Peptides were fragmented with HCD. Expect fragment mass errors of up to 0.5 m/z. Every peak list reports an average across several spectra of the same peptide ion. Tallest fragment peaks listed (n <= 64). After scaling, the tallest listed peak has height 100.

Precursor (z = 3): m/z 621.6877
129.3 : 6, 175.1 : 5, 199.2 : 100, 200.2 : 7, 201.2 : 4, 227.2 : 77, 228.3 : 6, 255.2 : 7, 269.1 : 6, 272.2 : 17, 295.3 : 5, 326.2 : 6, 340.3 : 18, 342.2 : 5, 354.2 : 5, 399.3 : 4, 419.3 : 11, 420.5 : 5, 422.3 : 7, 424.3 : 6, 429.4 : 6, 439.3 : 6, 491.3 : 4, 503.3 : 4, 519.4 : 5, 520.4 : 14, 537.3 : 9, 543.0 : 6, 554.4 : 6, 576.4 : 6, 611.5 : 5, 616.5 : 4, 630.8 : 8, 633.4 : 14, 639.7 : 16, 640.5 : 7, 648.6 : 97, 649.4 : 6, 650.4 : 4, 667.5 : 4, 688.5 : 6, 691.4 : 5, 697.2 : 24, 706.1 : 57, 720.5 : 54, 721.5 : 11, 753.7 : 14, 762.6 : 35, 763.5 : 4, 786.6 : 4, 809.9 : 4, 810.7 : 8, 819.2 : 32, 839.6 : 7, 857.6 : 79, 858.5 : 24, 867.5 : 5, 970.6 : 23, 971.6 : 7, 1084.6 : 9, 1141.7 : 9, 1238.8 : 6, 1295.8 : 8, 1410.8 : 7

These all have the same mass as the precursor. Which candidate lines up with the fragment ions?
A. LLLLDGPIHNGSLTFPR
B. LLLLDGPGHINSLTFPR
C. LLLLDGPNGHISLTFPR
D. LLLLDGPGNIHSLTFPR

Option D. b and y ions with a match: 16 for A, 18 for B, 17 for C and 21 for D.

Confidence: very high
Fragment annotation: 175.1 = y1; 272.2 = y2; 419.3 = y3; 520.4 = y4; 633.4 = y5; 720.5 = y6; 857.6 = y7; 429.4 = y7++; 970.6 = y8; 1084.6 = y9; 543.0 = y9++; 1141.7 = y10; 1238.8 = y11; 1295.8 = y12; 648.6 = y12++; 1410.8 = y13; 706.1 = y13++; 762.6 = y14++; 819.2 = y15++; 227.2 = b2; 340.3 = b3; 255.2 = y2-NH3; 839.6 = y7-H2O; 639.7 = y12-H2O++; 753.7 = y14-H2O++; 199.2 = a2; 721.5 = y6 13C; 858.5 = y7 13C; 971.6 = y8 13C